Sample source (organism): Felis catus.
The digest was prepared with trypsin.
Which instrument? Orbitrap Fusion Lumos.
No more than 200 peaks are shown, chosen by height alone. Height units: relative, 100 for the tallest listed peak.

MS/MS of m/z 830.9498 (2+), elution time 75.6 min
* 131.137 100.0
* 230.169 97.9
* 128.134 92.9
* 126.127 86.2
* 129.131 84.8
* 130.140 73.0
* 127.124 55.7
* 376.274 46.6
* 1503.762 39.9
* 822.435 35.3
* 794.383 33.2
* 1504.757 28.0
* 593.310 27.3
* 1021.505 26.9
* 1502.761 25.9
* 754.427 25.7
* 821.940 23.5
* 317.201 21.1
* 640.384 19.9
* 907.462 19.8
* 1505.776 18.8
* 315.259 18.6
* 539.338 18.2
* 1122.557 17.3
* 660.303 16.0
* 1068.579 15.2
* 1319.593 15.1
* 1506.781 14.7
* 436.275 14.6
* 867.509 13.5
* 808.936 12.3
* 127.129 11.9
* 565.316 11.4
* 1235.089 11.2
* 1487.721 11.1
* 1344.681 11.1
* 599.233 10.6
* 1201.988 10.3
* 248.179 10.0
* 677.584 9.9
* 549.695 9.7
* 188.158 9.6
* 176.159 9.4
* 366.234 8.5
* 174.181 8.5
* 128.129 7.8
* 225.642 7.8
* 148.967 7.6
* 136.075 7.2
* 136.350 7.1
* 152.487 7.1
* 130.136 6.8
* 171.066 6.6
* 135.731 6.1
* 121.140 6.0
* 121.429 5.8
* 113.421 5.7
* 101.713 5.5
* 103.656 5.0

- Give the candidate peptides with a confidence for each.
  (+229.16)-SFESNLNTYK(+229.16)
Confidence in the match: 0.99

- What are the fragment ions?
  376.274 = y(1) | 539.338 = y(2) | 640.384 = y(3) | 754.427 = y(4) | 867.509 = y(5) | 1068.579 = y(7) | 1344.681 = y(9) | 317.201 = b(1) | 593.310 = b(3) | 794.383 = b(5) | 907.462 = b(6) | 1021.505 = b(7) | 1122.557 = b(8) | 436.275 = a(2) | 565.316 = a(3) | 821.940 = p-H2O 2+ | 822.435 = p-NH3 2+ | 136.075 = imm(Y) | 230.169 = intact tag | 126.127 = reporter | 127.124 = reporter | 127.129 = reporter | 128.129 = reporter | 128.134 = reporter | 129.131 = reporter | 130.136 = reporter | 130.140 = reporter | 131.137 = reporter

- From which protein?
  ATP-dependent 6-phosphofructokinase (PFKP, A0ABI7YTJ9), residues 518 to 527.

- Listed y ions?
  y1, y2, y3, y4, y5, y7 and y9.

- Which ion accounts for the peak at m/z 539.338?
  m/z 539.338 is identified as y(2), representing the last 2 residues (YK), charge 1+.